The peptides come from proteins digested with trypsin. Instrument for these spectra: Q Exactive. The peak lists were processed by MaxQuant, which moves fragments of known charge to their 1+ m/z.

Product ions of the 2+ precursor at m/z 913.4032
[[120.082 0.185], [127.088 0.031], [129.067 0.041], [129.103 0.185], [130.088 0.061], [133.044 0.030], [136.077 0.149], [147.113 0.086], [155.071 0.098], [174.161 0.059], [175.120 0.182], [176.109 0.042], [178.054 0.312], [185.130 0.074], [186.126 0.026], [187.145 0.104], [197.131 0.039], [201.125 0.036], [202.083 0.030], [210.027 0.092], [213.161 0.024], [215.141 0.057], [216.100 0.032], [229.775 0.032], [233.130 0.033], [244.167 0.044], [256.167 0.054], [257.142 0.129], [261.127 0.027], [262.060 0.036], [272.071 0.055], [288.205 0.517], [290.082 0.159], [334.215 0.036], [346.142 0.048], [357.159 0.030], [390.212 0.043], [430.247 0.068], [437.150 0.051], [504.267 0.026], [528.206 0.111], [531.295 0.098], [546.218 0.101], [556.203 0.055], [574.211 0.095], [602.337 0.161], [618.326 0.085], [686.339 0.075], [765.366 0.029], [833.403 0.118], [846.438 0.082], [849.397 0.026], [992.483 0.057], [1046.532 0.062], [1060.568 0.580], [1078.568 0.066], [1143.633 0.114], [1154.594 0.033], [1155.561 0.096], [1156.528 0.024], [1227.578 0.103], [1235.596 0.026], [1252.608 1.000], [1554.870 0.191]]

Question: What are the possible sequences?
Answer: EC[Carbamidomethyl]FHPYNTC[Carbamidomethyl]ITDLR
Confidence: 99%

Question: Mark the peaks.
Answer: 120.082 is immonium F, 133.044 is immonium C(cam), 136.077 is immonium Y, 175.120 is y1, 187.145 is internal-IT-CO, 197.131 is internal-IT-H2O, 215.141 is internal-IT, 216.100 is internal-NT, 233.130 is internal-PY-CO, 261.127 is internal-PY, 272.071 is b2-H2O, 288.205 is y2, 290.082 is b2, 437.150 is b3, 546.218 is a4, 556.203 is b4-H2O, 574.211 is b4, 992.483 is y8, 1155.561 is y9, 1252.608 is y10

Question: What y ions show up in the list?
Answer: y1, y2, y8, y9 and y10.

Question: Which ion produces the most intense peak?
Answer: At m/z 1252.608: y10, corresponding to the last 10 residues (PYNTCITDLR), charge 1+.

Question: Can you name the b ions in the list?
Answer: b2, b3 and b4.

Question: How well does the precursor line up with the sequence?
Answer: The error is -0.3 ppm, given a calculated m/z of 913.4034.